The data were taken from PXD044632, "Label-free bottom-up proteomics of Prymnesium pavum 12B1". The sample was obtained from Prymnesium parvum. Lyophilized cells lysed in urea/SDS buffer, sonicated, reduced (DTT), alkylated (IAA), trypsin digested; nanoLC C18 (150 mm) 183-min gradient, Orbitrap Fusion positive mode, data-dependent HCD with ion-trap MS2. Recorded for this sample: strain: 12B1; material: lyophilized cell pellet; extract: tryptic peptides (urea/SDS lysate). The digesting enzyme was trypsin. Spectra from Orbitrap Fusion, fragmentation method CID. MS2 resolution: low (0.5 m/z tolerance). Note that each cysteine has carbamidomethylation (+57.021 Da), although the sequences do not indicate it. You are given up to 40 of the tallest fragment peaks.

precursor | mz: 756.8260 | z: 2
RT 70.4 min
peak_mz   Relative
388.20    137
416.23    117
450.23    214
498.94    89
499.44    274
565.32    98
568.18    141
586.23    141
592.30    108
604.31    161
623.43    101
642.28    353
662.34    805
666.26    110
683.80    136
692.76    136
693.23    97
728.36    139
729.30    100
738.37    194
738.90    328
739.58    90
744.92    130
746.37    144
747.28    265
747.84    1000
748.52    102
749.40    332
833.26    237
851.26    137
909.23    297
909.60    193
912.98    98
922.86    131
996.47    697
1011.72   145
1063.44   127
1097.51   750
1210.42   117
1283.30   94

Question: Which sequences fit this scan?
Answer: GATWTSCSPDFGAR - 99%

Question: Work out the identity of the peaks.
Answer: p-H2O 2+ 747.84; y6 662.34; y10 1097.51; y9 996.47; y11 2+ 642.28; y7 749.40; b8-H2O 833.26; y4 450.23; b6 604.31; b7-H2O 746.37; b6-H2O 586.23; y13 2+ 728.36; a4 388.20; b8 851.26; y12 2+ 692.76; b10 1063.44; b11 1210.42; b4 416.23; y5 565.32; y9 2+ 498.94

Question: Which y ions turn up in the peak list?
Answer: y4, y5, y6, y7, y9, y10, y11, y12 and y13.

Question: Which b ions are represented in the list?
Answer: b4, b6, b8, b10 and b11.